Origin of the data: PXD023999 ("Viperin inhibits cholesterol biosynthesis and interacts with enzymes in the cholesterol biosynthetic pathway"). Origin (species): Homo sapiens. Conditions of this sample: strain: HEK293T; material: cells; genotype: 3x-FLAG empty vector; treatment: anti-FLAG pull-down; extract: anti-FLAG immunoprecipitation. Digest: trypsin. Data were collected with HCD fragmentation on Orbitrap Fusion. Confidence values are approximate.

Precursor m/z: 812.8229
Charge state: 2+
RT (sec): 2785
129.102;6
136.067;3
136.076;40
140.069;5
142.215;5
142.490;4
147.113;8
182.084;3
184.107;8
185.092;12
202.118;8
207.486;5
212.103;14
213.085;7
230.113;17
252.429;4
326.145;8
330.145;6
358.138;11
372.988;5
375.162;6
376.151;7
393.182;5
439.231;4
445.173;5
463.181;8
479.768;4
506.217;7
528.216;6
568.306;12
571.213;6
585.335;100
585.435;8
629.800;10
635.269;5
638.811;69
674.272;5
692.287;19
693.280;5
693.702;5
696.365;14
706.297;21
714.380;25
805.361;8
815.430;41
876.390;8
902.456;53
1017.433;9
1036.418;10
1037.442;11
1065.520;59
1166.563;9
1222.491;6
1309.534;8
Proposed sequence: EGESGEC(cam)AVAESEDR
Match confidence: fairly confident
Modified residues: carbamidomethylation on C7
Elemental formula: C61H97N19O31S
Share of listed intensity explained: 10%
Bond coverage: 8 of 14
Species: Homo sapiens
Precursor neutral mass: 1623.631 Da
Stretches of unproven order: E1-E3, G5-E6, S12-R15
Interpreted peaks: y6+ at 706.297, y9+ at 1036.418, y7+ at 805.361, y12+ at 1309.534, y8+ at 876.390, y4+ at 506.217, y11+ at 1222.491, y5+ at 635.269